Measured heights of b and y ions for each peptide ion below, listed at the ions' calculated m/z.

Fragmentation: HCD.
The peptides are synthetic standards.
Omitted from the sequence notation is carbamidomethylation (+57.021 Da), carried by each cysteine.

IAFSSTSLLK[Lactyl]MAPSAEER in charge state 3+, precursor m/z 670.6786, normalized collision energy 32
```
	[175.1190, 10] y1
	[185.1284, 14] b2
	[296.1403, 1] y5^2+
	[304.1616, 11] y2
	[332.1969, 2] b3
	[344.6667, 17] y6^2+
	[380.1852, 1] y7^2+
	[419.2289, 2] b4
	[433.2041, 2] y3
	[504.2412, 5] y4
	[560.8160, 2] b10^2+
	[591.2733, 13] y5
	[607.3086, 2] b6
	[661.8549, 2] b12^2+
	[688.3260, 100] y6
	[694.3406, 1] b7
	[759.3632, 32] y7
	[789.4158, 9] b15^2+
	[807.4247, 5] b8
	[890.4036, 23] y8
	[920.5088, 9] b9
	[1090.5198, 8] y9
	[1120.6249, 7] b10
	[1203.6038, 1] y10
	[1316.6879, 1] y11
	[1403.7198, 1] y12
```

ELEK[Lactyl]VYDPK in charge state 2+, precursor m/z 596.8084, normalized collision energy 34
```
	[147.1128, 9] y1
	[243.1339, 6] b2
	[244.1656, 100] y2
	[359.1925, 8] y3
	[372.1765, 1] b3
	[411.2238, 10] y6^2+
	[475.2293, 1] b7^2+
	[522.2559, 15] y4
	[572.2926, 3] b4
	[621.3243, 20] y5
	[671.3610, 1] b5
	[821.4404, 12] y6
	[834.4244, 1] b6
	[949.4513, 1] b7
	[950.4829, 13] y7
	[1063.5670, 1] y8
```

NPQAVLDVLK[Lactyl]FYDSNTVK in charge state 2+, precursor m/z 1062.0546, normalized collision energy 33
```
	[147.1128, 16] y1
	[212.1030, 17] b2
	[246.1812, 11] y2
	[340.1616, 79] b3
	[347.2289, 15] y3
	[411.1987, 100] b4
	[461.2718, 22] y4
	[510.2671, 51] b5
	[548.3038, 60] y5
	[623.3511, 12] b6
	[663.3308, 36] y6
	[738.3781, 21] b7
	[826.3941, 51] y7
	[837.4465, 13] b8
	[950.5306, 3] b9
	[973.4625, 88] y8
	[1173.5786, 65] y9
	[1286.6627, 62] y10
	[1385.7311, 32] y11
	[1500.7581, 57] y12
	[1613.8422, 66] y13
	[1712.9105, 29] y14
	[1783.9476, 24] y15
```

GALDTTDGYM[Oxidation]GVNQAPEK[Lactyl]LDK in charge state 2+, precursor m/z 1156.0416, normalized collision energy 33
```
	[147.1128, 13] y1
	[242.1499, 10] b3
	[262.1397, 15] y2
	[575.3399, 34] y4
	[801.4352, 100] y6
	[872.4724, 30] y7
	[1114.5739, 25] y9
	[1270.6637, 11] y11
```

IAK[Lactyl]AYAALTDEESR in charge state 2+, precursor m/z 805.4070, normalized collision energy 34
```
	[175.1190, 28] y1
	[185.1284, 13] b2
	[262.1510, 16] y2
	[385.2445, 68] b3
	[391.1936, 7] y3
	[456.2816, 11] b4
	[496.2382, 2] y9^2+
	[520.2361, 25] y4
	[613.2884, 3] y11^2+
	[635.2631, 9] y5
	[690.3821, 2] b6
	[736.3108, 27] y6
	[761.4192, 4] b7
	[849.3948, 37] y7
	[920.4319, 61] y8
	[991.4691, 79] y9
	[1090.5779, 3] b10
	[1154.5323, 100] y10
	[1225.5696, 83] y11
	[1425.6857, 10] y12
	[1496.7228, 4] y13
```

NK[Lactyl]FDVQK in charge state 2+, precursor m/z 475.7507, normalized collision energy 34
```
	[147.1128, 100] y1
	[275.1714, 37] y2
	[315.1663, 73] b2
	[374.2398, 34] y3
	[418.7292, 7] y6^2+
	[462.2347, 7] b3
	[489.2667, 37] y4
	[577.2617, 11] b4
	[636.3351, 75] y5
	[676.3301, 7] b5
```

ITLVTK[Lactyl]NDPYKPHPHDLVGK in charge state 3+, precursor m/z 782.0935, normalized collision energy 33
```
	[147.1128, 18] y1
	[204.1343, 31] y2
	[215.1390, 78] b2
	[303.2027, 18] y3
	[328.2231, 18] b3
	[416.2867, 26] y4
	[531.3137, 11] y5
	[668.3726, 11] y6
	[694.3777, 64] y12^2+
	[751.8912, 12] y13^2+
	[765.4254, 74] y7
	[808.9126, 31] y14^2+
	[902.4843, 11] y8
	[908.9706, 21] y15^2+
	[959.4945, 100] y16^2+
	[964.9969, 13] b16^2+
	[999.5370, 72] y9
	[1009.0287, 57] y17^2+
	[1065.5708, 32] y18^2+
	[1116.0946, 22] y19^2+
	[1127.6320, 14] y10
	[1387.7480, 54] y12
	[1616.8180, 11] y14
```

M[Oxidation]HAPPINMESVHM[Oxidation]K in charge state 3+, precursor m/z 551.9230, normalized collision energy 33
```
	[147.1128, 24] y1
	[227.0994, 19] b4^2+
	[275.6258, 30] b5^2+
	[285.1016, 52] b2
	[294.1482, 30] y2
	[309.1574, 6] y5^2+
	[332.1678, 4] b6^2+
	[356.1387, 100] b3
	[389.1892, 18] b7^2+
	[431.2071, 41] y3
	[439.1989, 8] y7^2+
	[453.1915, 86] b4
	[496.2204, 2] y8^2+
	[530.2755, 12] y4
	[550.2442, 9] b5
	[552.7625, 11] y9^2+
	[601.2888, 4] y10^2+
	[617.3076, 44] y5
	[649.8152, 26] y11^2+
	[663.3283, 33] b6
	[746.3502, 35] y6
	[777.3712, 46] b7
	[877.3906, 25] y7
	[908.4117, 6] b8
	[991.4336, 27] y8
	[1201.5704, 7] y10
```

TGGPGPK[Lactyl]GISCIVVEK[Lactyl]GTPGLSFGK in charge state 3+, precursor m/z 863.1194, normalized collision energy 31
```
	[147.1128, 4] y1
	[204.1343, 2] y2
	[216.0979, 2] b3
	[351.2027, 3] y3
	[419.2269, 1] b9^2+
	[432.2347, 1] y9^2+
	[438.2347, 5] y4
	[462.7429, 1] b10^2+
	[551.3188, 3] y5
	[608.3402, 1] y6
	[646.3483, 2] y12^2+
	[667.3409, 2] b7
	[698.3687, 1] b14^2+
	[705.3930, 22] y7
	[724.3624, 5] b8
	[752.4245, 1] y14^2+
	[806.4407, 1] y8
	[832.4398, 1] y15^2+
	[837.4465, 5] b9
	[863.4622, 100] y9
	[875.9558, 1] y16^2+
	[891.4587, 17] b17^2+
	[924.4785, 1] b10
	[941.9826, 1] b18^2+
	[961.0086, 1] y18^2+
	[1019.0197, 1] b20^2+
	[1063.5782, 3] y10
	[1109.5930, 3] y20^2+
	[1119.0778, 1] b22^2+
	[1192.6208, 4] y11
	[1215.1409, 1] y23^2+
	[1221.1227, 4] b24^2+
	[1243.6516, 1] y24^2+
	[1291.6892, 3] y12
```